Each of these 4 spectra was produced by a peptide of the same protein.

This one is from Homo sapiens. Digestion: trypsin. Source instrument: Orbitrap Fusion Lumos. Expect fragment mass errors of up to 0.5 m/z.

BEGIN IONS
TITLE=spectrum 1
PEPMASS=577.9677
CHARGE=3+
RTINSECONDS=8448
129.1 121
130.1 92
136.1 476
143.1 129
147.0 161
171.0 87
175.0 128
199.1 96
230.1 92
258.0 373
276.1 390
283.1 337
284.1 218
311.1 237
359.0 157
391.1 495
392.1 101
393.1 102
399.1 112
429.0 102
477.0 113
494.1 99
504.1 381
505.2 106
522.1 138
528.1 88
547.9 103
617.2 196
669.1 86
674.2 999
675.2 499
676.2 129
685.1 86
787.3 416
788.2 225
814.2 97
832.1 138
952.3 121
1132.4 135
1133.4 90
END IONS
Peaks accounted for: [(674.2, "y6"), (675.2, "y6+i"), (391.1, "y3"), (136.1, "Imm-Y"), (787.3, "y7"), (276.1, "y2"), (504.1, "y4"), (258.0, "y2-H2O"), (283.1, "a2"), (311.1, "b2"), (788.2, "y7+i"), (617.2, "y5"), (147.0, "y1"), (129.1, "y1-H2O"), (505.2, "y4+i"), (392.1, "y3+i"), (814.2, "b7-H2O"), (685.1, "b6-H2O")]
Best hit: YFYTGAEILGLIDEK (prob. 0.99)

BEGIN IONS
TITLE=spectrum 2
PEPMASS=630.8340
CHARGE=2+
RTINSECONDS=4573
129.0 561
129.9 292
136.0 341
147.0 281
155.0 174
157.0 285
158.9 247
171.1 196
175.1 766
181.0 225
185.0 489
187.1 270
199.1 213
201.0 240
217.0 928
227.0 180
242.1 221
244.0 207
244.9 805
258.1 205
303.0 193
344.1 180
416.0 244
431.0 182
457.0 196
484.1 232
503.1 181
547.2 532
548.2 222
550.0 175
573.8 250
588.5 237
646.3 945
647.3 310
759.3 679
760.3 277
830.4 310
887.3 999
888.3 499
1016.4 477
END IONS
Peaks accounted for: [(887.3, "y8"), (646.3, "y5"), (217.0, "a2"), (244.9, "b2"), (175.1, "y1"), (759.3, "y6"), (547.2, "y4"), (888.3, "y8+i"), (1016.4, "y9"), (647.3, "y5+i"), (830.4, "y7"), (157.0, "y1-H2O"), (760.3, "y6+i"), (416.0, "y3 or y7^2"), (484.1, "b5-H2O"), (548.2, "y4+i"), (303.0, "y2"), (431.0, "b4"), (227.0, "b2-H2O")]
Best hit: DEEGAIVMLKR (prob. 0.99)

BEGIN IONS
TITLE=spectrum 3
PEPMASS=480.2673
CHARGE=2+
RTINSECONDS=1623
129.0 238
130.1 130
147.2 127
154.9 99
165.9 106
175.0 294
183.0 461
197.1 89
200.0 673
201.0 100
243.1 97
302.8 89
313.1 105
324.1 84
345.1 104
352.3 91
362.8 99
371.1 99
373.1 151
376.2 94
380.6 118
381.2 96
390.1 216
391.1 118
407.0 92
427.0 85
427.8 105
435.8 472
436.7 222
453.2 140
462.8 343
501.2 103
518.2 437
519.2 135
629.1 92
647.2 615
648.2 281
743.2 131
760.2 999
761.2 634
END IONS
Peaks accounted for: [(760.2, "y6"), (200.0, "b2"), (761.2, "y6+i"), (647.2, "y5"), (183.0, "b2-NH3"), (518.2, "y4"), (175.0, "y1"), (648.2, "y5+i"), (390.1, "y3"), (373.1, "y3-NH3"), (519.2, "y4+i"), (743.2, "y6-NH3"), (380.6, "y6^2"), (313.1, "b3"), (501.2, "y4-NH3"), (324.1, "y5^2")]
Best hit: AQLEQSKR (prob. 0.99)

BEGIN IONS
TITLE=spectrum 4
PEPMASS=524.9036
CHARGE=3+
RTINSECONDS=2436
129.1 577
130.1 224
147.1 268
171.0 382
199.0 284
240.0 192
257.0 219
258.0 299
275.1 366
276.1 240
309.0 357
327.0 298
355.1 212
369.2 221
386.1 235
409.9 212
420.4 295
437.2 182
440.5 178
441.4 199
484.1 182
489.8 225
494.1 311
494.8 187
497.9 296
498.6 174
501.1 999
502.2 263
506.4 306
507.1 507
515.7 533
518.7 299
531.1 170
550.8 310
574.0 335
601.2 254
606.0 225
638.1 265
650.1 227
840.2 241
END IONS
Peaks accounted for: [(501.1, "y4"), (129.1, "y1-H2O"), (275.1, "y2"), (494.1, "y8^2"), (550.8, "y9^2"), (258.0, "y2-NH3"), (327.0, "b3-H2O"), (420.4, "y7^2"), (199.0, "b2-H2O"), (147.1, "y1"), (638.1, "y5"), (502.2, "y4+i"), (840.2, "y7"), (386.1, "y3-H2O"), (650.1, "b11^2"), (257.0, "y2-H2O"), (484.1, "y4-NH3")]
Best hit: ESQQLM[Oxidation]DSHPEQK (prob. 0.99)

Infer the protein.
Spectrin beta chain, erythrocytic (SPTB, P11277).